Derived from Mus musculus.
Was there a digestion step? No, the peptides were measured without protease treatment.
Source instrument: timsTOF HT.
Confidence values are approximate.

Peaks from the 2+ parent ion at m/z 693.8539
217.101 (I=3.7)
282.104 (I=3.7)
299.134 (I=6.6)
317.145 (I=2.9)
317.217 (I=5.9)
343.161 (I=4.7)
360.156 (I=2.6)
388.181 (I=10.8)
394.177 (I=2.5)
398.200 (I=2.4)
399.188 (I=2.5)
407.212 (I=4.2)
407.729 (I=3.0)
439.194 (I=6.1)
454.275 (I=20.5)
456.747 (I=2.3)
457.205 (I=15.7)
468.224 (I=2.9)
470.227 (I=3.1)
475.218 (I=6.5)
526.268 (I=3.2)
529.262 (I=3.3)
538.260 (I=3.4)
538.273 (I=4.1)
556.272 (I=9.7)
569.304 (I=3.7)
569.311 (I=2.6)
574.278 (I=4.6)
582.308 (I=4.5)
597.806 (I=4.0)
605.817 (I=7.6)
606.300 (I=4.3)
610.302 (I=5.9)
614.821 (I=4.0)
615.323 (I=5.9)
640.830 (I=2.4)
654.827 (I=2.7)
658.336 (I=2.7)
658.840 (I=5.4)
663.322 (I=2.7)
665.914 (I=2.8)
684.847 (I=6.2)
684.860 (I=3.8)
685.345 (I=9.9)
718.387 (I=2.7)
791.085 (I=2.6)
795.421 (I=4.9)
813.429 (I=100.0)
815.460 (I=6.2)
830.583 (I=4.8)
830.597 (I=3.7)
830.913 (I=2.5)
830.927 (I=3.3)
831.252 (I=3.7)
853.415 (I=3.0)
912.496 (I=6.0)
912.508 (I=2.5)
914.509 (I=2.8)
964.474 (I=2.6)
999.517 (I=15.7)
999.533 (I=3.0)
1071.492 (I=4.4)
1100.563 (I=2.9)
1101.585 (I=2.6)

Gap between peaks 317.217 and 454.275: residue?
Gap 137.058: histidine (H), residue mass 137.059.

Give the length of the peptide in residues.
13 amino acid residues.

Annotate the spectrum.
ion	m/z
y3	317.217
y4	454.275
y5	569.304
y7	813.429
y7 2+	407.212
y8	912.496
y8 2+	456.747
y9	999.533
y10	1100.563
y11 2+	614.821
y12 2+	658.336
b4	388.181
b5	475.218
b6	574.278
y7-H2O	795.421
y11-H2O 2+	605.817
y11-NH3 2+	606.300
b5-H2O	457.205
b6-H2O	556.272
precursor-H2O 2+	684.847
precursor-NH3 2+	685.345
internal SQT-H2O	299.134
internal SQT	317.145
internal PFD	360.156
y11 2+ isotope	615.323

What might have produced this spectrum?
ASQTSVPFDHLGK
Estimated probability: 0.99

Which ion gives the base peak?
The signal at m/z 813.429 corresponds to y7, namely the last 7 residues (PFDHLGK), charge 1+.

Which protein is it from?
Casein kinase I isoform epsilon (Csnk1e, Q9JMK2), residues 404 to 416 (not unique: other genes encoding it, 1).

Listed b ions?
b4, b5 and b6.

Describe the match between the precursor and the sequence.
m/z (calc) = 693.8542; error = -0.5 ppm.